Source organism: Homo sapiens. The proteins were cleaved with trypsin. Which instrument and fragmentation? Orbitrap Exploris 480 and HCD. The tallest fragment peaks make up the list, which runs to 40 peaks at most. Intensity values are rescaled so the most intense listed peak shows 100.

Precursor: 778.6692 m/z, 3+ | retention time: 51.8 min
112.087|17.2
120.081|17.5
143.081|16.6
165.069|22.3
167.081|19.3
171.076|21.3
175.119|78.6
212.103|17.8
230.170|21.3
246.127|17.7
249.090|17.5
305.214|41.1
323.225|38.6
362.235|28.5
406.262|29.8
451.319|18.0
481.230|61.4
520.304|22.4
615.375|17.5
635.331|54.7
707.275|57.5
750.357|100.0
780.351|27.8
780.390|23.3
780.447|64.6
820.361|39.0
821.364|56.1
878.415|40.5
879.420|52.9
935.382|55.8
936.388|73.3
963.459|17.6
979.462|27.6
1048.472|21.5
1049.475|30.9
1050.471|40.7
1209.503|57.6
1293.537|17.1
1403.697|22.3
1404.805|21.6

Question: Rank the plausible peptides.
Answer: [+304.2071]-TNDDQTM[+15.9949]C[+57.0215]LDINEC[+57.0215]ER
Estimated confidence: 99%

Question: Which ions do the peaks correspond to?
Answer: y1 (175.119); y5 (707.275); y6 (820.361); y7 (935.382); y8 (1048.472); b1 (406.262); b2 (520.304); b3 (635.331); b4 (750.357); b5 (878.415); b6 (979.462); R-NH3 immonium (112.087); intact tag (305.214)

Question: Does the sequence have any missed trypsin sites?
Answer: No, none.

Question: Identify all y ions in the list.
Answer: y1, y5, y6, y7 and y8.